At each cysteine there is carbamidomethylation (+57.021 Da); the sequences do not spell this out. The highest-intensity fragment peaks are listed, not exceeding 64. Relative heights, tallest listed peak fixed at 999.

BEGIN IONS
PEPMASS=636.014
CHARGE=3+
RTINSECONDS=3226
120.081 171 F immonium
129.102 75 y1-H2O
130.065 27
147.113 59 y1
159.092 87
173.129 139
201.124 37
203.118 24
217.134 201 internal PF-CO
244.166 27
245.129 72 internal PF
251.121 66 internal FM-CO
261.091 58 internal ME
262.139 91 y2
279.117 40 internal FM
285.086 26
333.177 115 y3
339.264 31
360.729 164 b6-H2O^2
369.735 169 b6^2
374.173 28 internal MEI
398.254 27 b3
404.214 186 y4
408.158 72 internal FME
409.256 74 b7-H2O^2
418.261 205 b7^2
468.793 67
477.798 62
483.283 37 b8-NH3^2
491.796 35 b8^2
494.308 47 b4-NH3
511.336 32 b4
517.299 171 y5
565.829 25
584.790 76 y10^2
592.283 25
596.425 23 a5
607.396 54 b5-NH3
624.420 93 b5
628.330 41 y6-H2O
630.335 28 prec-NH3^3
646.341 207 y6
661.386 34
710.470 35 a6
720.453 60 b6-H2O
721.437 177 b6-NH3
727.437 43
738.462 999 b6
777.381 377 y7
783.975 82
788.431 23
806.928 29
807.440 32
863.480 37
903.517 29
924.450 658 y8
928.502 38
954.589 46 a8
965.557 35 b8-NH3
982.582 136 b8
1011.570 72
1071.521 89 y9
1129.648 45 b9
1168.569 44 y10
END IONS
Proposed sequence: QIRILNPFFMEIAADK
ID confidence: near certain, 99%
Modified residues: none; Bond coverage: 13 of 15; Source protein: CMP-N-acetylneuraminate-beta-galactosamide-alpha-2,3-sialyltransferase 4 (ST3GAL4, Q11206); Residues: 228-243; Measured neutral mass: 1905.020 Da

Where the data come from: Material from Homo sapiens was analysed. Cleaved with trypsin. Precursor fragmentation: HCD.